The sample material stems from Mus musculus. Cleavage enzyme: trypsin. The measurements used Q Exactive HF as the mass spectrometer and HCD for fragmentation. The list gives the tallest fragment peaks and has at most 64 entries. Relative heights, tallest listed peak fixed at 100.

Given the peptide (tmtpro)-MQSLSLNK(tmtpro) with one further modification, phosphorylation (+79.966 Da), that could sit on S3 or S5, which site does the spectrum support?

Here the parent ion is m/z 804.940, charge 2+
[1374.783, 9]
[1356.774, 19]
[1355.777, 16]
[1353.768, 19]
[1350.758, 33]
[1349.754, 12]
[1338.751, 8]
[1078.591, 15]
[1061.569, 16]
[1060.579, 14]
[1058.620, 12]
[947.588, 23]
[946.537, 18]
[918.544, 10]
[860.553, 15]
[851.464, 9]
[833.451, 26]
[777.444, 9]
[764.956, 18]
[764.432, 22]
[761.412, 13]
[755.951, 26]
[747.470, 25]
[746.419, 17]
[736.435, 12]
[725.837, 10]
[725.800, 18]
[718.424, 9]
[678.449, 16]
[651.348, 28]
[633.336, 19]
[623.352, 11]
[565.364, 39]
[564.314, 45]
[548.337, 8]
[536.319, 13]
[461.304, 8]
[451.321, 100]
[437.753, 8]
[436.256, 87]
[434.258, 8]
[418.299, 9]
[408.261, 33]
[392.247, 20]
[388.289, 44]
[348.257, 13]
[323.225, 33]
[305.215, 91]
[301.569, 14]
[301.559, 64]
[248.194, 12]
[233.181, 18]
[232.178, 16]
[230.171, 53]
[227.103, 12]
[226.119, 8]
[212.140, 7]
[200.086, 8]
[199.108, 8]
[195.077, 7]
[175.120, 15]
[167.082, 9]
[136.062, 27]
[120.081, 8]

The site of modification is S5; the peptide is (tmtpro)-MQSLS(ph)LNK(tmtpro). Supporting ion data: b3 at 651.348 and b4 at 764.432. Fit: S5, not S3.

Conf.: very strong
Peak assignments:
- intact tag, 305.215
- a1, 408.261
- b1, 436.256
- y1, 451.321
- a2, 536.319
- y2-NH3, 548.337
- b2, 564.314
- y2, 565.364
- a3, 623.352
- b3-H2O, 633.336
- b3, 651.348
- y3, 678.449
- a4, 736.435
- b4-H2O, 746.419
- y4-H3PO4, 747.470
- prec-H3PO4^2+, 755.951
- b4, 764.432
- b5-H3PO4, 833.451
- y5-H3PO4, 860.553
- b6-H3PO4, 946.537
- y6-H3PO4, 947.588
- b7-H3PO4, 1060.579